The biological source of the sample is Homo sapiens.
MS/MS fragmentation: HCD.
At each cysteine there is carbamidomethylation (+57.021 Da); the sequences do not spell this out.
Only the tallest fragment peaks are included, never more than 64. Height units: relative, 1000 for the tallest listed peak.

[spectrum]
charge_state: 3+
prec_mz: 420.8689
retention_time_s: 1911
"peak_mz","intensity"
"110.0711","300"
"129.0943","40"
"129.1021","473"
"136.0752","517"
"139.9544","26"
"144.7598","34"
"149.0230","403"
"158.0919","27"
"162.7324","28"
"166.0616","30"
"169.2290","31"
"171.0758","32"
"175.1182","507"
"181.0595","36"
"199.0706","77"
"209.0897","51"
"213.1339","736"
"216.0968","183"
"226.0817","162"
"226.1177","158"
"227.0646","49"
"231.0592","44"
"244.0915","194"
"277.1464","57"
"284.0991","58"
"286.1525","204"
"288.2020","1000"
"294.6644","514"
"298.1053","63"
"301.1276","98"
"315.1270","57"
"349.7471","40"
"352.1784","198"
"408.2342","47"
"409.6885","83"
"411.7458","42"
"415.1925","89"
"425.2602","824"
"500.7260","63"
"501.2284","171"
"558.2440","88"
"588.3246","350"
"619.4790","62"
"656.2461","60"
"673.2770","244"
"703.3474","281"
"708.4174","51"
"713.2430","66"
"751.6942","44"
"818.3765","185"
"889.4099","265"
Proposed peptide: KNEADDYHLR (very high, 99%)
Formula: C53H81N17O19; Calculated monoisotopic mass: 1259.5895 Da; Backbone bonds with an ion: 7 of 9; Protein match: Intraflagellar transport-associated protein (IFTAP, Q86VG3); Residues: 72-81; Stretches of unproven order: K1-E3
Annotated peaks: 175.12 [y1 +R], 288.20 [y2 +L], 425.26 [y3 +H], 213.13 [y3^2], 588.32 [y4 +Y], 294.66 [y4^2], 703.35 [y5 +D], 352.18 [y5^2], 818.38 [y6 +D], 409.69 [y6^2], 889.41 [y7 +A], 558.24 [b5], 673.28 [b6 +D], 158.09 [y1-NH3], 408.23 [y3-NH3], 286.15 [y4-NH3^2], 500.73 [y8-H2O^2], 226.12 [b2-NH3], 656.25 [b6-NH3], 415.19 [precursor-NH3^3], 216.10 [int(NE-CO)], 226.08 [int(NE-H2O)], 231.06 [int(DD)], 244.09 [int(NE)], 301.13 [int(YH)], 315.13 [int(NEA)], 110.07 [imm H], 136.08 [imm Y]